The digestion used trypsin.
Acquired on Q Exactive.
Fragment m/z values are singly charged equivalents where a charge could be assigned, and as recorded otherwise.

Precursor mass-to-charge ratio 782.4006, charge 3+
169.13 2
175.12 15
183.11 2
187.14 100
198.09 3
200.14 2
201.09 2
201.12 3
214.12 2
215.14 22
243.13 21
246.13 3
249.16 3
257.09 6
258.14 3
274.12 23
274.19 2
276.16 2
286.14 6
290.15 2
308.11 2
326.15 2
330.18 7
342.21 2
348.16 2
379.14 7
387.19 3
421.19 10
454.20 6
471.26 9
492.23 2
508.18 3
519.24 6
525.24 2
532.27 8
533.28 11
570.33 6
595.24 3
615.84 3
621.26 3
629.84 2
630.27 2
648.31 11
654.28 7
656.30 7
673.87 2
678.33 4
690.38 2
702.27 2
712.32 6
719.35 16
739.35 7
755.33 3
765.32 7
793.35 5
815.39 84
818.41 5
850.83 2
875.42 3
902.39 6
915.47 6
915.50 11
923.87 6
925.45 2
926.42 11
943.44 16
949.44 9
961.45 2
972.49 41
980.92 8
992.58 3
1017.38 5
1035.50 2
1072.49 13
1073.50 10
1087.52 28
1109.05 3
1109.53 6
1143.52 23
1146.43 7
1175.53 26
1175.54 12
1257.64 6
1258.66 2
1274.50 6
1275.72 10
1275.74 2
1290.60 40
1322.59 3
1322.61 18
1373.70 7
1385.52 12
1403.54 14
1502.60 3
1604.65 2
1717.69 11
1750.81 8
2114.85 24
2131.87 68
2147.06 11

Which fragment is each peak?
y_1 +R 175.12
y_4 +NIM 533.28
y_5 +D 648.31
y_6 +A 719.35
y_7 +V 818.41
y_8 +P 915.47
y_9 +G 972.49
y_10 +D 1087.52
y_12 +GL 1257.64
y_21^2+ 1109.05
b_2 +KA 200.14
b_4 +AA 342.21
b_5 +E 471.26
b_6 +V 570.33
b_12 1258.66
b_12^2+ 629.84
b_13 +D 1373.70
b_2-17 183.11

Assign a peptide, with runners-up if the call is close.
  KAAAEVNKEFGLDGPVADNIMR - firm